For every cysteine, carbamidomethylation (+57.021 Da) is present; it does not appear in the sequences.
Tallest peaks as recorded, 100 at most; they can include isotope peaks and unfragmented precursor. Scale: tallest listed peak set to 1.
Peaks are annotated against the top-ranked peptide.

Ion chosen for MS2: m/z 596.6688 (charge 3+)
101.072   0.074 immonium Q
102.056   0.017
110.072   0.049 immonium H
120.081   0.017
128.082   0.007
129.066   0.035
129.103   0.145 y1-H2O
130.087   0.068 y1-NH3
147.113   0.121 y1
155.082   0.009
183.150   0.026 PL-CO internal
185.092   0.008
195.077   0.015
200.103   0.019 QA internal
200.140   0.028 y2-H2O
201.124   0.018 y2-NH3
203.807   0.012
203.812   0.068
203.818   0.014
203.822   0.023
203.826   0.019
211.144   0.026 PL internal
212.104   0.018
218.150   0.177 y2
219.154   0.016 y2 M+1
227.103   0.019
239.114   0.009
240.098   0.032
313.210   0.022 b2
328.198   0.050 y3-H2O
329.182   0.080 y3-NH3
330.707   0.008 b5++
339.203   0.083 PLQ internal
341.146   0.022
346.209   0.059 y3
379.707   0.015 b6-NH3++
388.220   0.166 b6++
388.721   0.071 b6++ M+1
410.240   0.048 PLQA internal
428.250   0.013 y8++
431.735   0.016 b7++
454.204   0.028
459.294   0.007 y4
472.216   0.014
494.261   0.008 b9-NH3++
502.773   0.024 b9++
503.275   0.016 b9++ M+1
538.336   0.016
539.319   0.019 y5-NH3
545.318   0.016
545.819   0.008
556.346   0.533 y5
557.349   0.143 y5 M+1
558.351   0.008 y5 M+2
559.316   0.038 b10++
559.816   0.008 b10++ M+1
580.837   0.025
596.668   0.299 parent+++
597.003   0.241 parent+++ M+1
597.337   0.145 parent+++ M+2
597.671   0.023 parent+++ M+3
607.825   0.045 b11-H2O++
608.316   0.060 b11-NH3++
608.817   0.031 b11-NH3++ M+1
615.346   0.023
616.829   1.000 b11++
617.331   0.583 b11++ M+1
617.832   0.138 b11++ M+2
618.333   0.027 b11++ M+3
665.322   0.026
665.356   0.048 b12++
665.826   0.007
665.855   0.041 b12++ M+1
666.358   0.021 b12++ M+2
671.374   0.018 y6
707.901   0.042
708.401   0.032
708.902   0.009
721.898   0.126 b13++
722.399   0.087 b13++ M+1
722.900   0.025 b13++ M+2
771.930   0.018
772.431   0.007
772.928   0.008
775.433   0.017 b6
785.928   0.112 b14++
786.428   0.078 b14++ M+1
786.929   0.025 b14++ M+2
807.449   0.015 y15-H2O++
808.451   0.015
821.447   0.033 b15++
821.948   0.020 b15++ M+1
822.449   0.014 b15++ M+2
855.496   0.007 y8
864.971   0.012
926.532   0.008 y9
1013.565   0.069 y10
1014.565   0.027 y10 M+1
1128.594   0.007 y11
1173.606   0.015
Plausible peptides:
1. RRPLHDSAALDPLQAK (secure)
Chemical formula: C77H130N26O23 | Calculated mass: 1786.9802 Da | Matched intensity: 89% | Residues the ladder does not order: P3-H5

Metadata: The sample under study is from Homo sapiens. Conditions of this sample: strain: U2OS; material: cells; method: Q Exactive HF. Proteolysis was carried out with trypsin. Fragmentation was done with HCD.